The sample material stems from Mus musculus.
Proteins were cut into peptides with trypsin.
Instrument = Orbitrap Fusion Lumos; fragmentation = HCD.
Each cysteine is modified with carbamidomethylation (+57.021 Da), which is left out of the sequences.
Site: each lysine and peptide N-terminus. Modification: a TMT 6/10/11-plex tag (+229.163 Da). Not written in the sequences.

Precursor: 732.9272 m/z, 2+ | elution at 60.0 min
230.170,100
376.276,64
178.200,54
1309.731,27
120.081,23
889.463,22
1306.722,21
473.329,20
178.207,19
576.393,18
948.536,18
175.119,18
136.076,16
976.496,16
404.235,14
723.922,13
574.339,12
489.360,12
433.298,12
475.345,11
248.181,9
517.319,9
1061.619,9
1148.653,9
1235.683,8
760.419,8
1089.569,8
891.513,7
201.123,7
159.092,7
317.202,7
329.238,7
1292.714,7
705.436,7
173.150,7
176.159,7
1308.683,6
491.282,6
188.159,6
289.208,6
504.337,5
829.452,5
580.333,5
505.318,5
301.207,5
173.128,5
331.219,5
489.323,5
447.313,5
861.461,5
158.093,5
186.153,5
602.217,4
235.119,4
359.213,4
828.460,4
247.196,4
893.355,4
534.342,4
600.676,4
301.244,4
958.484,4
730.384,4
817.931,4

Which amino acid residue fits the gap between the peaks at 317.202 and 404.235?
With a residue mass of 87.032, serine (S) matches the gap of 87.033.

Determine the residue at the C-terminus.
Lysine [K].

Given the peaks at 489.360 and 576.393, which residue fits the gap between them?
gap=87.033; residue=serine (S); residue mass=87.032

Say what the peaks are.
376.276 y(1) +K, 489.360 y(2) +L, 576.393 y(3) +S, 705.436 y(4) +E, 891.513 y(5) +W, 948.536 y(6) +G, 1061.619 y(7) +L, 1148.653 y(8) +S, 317.202 b(1) +S, 404.235 b(2) +S, 517.319 b(3) +L, 574.339 b(4) +G, 760.419 b(5) +W, 889.463 b(6) +E, 976.496 b(7) +S, 1089.569 b(8) +L, 958.484 b(7)-H2O, 289.208 a(1), 489.323 a(3), 723.922 precursor-H2O 2+, 159.092 Imm-W, 230.170 intact tag

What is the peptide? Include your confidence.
{"SSLGWESLK": "99%"}